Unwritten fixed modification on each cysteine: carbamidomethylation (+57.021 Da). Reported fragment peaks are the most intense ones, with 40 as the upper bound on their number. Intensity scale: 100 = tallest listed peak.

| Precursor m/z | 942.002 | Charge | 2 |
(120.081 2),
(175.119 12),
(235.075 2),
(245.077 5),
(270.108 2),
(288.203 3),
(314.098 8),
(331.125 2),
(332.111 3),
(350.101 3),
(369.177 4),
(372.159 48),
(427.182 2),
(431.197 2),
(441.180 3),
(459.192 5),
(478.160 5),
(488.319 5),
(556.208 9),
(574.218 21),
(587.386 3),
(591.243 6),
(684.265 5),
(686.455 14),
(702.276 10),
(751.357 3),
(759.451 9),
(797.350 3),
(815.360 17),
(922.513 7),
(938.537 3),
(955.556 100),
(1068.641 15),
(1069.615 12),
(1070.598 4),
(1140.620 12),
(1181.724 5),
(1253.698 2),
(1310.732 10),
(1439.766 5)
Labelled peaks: y1 +R = 175.12, y2 +I = 288.20, y4 +SL = 488.32, y5 +V = 587.39, y6 +V = 686.46, y9 +PGD = 955.56, y10 +L = 1068.64, y11 +L = 1181.72, b3 +[-17.0265]-QIM[+15.9949] = 372.16, b4 +S = 459.19, b5 +D = 574.22, b6 +Q = 702.28, b7 +L = 815.36, y9-NH3 = 938.54, b4-H2O = 441.18, b5-H2O = 556.21, b6-H2O = 684.27, b7-CH4SO = 751.36, b7-H2O = 797.35, a4 = 431.20, internal-M[+15.9949]S = 235.08, internal-PGD = 270.11, internal-SDQ = 331.13, internal-M[+15.9949]SD = 350.10, internal-PGDV = 369.18, internal-M[+15.9949]SDQ = 478.16
Best match: [-17.0265]-QIM[+15.9949]SDQLLPGDVVSLIR (99%)
Modifications: cyclisation to pyroglutamate on the N-terminus and oxidation on M3
Formula: C82H139N21O27S
Calculated mass: 1881.9870 Da
Backbone bonds with an ion: 11 of 16
Precursor neutral mass: 1881.989 Da
Order taken from the database: Q1-M3, P9-D11, S14-L15

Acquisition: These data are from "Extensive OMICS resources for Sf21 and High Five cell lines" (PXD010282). The study covers Spodoptera frugiperda and Trichoplusia ni. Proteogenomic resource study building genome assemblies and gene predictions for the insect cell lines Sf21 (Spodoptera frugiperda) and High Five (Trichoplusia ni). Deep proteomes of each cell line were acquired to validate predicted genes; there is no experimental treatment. Conditions of this sample: strain: Sf21; material: cells; extract: tryptic peptides, high pH reversed-phase prefractionated; method: MaxQuant Andromeda peak list, HCD FTMS. The enzyme used for digestion was trypsin. Fragments with a clear isotope pattern were recalculated as singly charged ions.